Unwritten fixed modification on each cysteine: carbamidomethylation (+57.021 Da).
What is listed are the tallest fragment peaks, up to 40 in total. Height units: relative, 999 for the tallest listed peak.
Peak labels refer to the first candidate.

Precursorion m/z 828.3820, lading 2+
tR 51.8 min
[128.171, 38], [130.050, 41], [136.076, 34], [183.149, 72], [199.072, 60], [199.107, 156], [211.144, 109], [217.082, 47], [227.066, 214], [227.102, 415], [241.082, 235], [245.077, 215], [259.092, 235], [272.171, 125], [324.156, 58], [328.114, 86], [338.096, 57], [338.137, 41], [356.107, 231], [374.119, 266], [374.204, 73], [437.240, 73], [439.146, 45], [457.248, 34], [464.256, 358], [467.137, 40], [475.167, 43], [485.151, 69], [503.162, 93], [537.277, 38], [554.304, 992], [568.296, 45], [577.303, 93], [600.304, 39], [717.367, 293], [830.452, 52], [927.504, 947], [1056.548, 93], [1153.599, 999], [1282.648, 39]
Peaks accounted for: 272.171 y2; 457.248 y4; 554.304 y5; 717.367 y6; 830.452 y7; 927.504 y8; 464.256 y8^2+; 1056.548 y9; 1153.599 y10; 577.303 y10^2+; 1282.648 y11; 245.077 b2; 374.119 b3; 503.162 b4; 537.277 y5-17; 568.296 y10-18^2+; 227.066 b2-18; 356.107 b3-18; 485.151 b4-18; 217.082 a2; 475.167 a4; 183.149 int(PL-28); 199.107 int(EP-28); 211.144 int(PL); 227.102 int(EP); 241.082 int(EE-18); 259.092 int(EE); 324.156 int(PEP); 374.204 int(PLY); 437.240 int(PEPL); 600.304 int(PEPLY); 136.076 immonium Y
Rank 1: EDEEPEPLYPNAPR, confident
Modifications: none | Formula: C72H106N18O27 | Calculated mass: 1654.7475 Da | Precursor mass error: +1.2 ppm | Intensity explained: 94% | Cleavages seen: 10 of 13 | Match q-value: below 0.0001 | Taxon: Ectocarpus siliculosus | Residues the ladder does not order: E1-D2, N11-A12, P13-R14

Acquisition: Sample origin: Ectocarpus siliculosus. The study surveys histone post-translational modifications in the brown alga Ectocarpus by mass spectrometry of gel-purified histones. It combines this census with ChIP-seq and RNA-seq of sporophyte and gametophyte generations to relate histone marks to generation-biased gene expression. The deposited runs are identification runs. Recorded for this sample: strain: Ec32; material: histones from isolated nuclei; extract: acid-extracted histones, SDS-PAGE gel band, protease digest. The proteins had been digested by trypsin. Fragmentation by HCD; spectra measured on Q Exactive HF-X.